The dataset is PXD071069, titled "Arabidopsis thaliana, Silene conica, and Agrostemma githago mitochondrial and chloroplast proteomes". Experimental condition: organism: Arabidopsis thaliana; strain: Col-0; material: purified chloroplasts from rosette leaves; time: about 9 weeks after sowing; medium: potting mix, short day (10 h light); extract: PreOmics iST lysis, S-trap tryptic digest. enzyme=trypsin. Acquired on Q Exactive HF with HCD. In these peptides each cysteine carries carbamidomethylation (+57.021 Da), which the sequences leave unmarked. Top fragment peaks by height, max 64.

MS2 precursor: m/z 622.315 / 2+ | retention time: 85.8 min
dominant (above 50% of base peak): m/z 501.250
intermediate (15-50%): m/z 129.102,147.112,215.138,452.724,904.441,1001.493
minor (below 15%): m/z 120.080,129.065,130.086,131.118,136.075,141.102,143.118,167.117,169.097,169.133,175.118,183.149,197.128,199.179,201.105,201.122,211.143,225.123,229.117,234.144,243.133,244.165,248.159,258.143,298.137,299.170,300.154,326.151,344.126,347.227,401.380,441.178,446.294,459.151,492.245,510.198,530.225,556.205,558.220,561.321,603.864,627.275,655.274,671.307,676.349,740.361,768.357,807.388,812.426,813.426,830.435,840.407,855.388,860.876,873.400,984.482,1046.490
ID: ELPPMDDVLSK, probability 99%
Modifications: none
Elemental formula: C54H90N12O19S
Matched intensity: 75%
Backbone bonds with an ion: 9 of 10
Observed mass: 1242.615 Da
Stretches of unproven order: E1-L2
Matched peaks: 129.10 is y1-H2O; 130.09 is y1-NH3; 147.11 is y1; 183.15 is internal LP-CO; 201.12 is internal LS; 211.14 is internal LP; 215.14 is a2; 225.12 is b2-H2O; 234.14 is y2; 243.13 is b2; 326.15 is internal PPM; 344.13 is internal PMD; 347.23 is y3; 441.18 is internal PPMD; 446.29 is y4; 452.72 is y8^2+; 459.15 is internal PMDD; 492.25 is y9-H2O^2+; 501.25 is y9^2+; 556.21 is internal PPMDD; 558.22 is internal PMDDV; 561.32 is y5; 655.27 is internal PPMDDV; 671.31 is internal PMDDVL; 676.35 is y6; 807.39 is y7; 904.44 is y8; 1001.49 is y9